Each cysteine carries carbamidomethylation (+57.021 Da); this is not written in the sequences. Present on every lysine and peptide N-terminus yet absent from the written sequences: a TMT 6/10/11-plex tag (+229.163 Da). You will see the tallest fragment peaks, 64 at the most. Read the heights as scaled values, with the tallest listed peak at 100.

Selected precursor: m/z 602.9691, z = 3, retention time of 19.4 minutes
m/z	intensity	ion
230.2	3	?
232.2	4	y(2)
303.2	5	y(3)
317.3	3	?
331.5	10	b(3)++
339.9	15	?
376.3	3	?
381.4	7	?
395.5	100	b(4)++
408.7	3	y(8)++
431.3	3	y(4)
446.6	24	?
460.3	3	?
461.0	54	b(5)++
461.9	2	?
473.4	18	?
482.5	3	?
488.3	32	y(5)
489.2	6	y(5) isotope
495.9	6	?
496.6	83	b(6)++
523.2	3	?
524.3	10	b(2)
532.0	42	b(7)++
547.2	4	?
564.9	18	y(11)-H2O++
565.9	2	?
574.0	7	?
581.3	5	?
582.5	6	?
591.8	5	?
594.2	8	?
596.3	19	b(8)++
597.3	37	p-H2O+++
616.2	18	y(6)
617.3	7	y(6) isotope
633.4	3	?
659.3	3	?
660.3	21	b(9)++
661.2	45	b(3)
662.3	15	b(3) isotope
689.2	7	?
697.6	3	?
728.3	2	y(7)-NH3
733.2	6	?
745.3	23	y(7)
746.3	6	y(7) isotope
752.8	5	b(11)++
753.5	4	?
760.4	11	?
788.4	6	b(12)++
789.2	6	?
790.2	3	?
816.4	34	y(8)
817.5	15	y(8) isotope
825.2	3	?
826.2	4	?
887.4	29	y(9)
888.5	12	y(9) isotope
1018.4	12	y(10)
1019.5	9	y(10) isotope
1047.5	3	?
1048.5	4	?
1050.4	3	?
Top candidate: FFHQMAAEQGQAGR - 0.99
PTMs: only the fixed ones | Molecular formula: C76[13C]4H120N23[15N]O22S | Explained intensity: 78% | Bonds covered: 11 of 13 | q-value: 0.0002 | Source protein: Proline dehydrogenase 1, mitochondrial (Prodh, Q9WU79) | Observed mass: 1805.885 Da | Order not shown by the fragments: F1-F2, G13-R14

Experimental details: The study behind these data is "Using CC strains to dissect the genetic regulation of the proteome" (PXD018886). Derived from Mus musculus. Conditions of this sample: material: liver; strain: Collaborative Cross inbred strains (mixed); mixed: 10 Collaborative Cross mice of both sexes plus pooled reference channel. Protein cleavage by trypsin. Fragment spectra were generated by CID and measured on Orbitrap Fusion Lumos. Expect fragment mass errors of up to 0.5 m/z.